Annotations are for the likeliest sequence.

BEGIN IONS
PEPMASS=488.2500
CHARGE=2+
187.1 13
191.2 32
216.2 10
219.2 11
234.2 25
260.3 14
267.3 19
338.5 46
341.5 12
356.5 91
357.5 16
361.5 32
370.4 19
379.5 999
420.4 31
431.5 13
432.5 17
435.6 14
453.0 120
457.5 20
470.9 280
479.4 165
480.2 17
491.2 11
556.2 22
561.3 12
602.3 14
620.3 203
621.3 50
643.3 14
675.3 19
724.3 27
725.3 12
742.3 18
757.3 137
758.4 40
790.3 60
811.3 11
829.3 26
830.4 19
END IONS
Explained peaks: y2 +SK (234.2), y4 +SV (420.4), y6 +EA (620.3), y7 +H (757.3), y7^2 (379.5), y8^2 +F (453.0), b3 +AFH (356.5), b5 +EA (556.2), b8 +SVS (829.3), b7-H2O (724.3), a2 (191.2), precursor-H2O^2 (479.4), b3+i (357.5), y6+i (621.3), b7-H2O+i (725.3), y7+i (758.4)
ID: AFHEASVSK
Estimated confidence: 0.99
Not ruled out: none
Error: +3.4 ppm
Cleavages seen: 6 of 8
From protein: transketolase (BEMITA_LOCUS270, A0A9N9ZYM0)
Organism: Bemisia tabaci
Observed mass: 974.485 Da

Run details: The sample was prepared from Bemisia tabaci. Sample conditions: material: whole adult insects; medium: cotton seedlings. Digest: trypsin. Instrument used: LTQ Orbitrap Velos. The fragment scans are low resolution (about ±0.5 m/z).